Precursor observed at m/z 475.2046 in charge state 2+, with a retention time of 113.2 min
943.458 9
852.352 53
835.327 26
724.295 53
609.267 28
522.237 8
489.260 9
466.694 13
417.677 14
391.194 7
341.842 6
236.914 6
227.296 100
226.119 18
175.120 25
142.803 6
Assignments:
175.120	y1+
391.194	y3+
522.237	y4+
609.267	y5+
724.295	y6+
852.352	y7+
226.119	b2+
835.327	y7-NH3+
417.677	y7-H2O++
466.694	p-NH3++
Potential peptides:
* PQDSMTDR: 0.99
Modified residues: none; Molecular formula: C36H60N12O16S; Explained intensity: 64%; Bond coverage: 6 of 7; Residues the ladder does not order: T6-D7

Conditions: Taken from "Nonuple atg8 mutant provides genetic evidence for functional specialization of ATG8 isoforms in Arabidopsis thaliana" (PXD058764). This sample is of Arabidopsis thaliana origin. Sample details: strain: Col-0; material: seedlings, 7-day-old; extract: streptavidin pull-down of biotinylated proteins, on-bead trypsin digest. Proteolysis was carried out with trypsin. Fragment spectra were generated by HCD and measured on Orbitrap Exploris 480.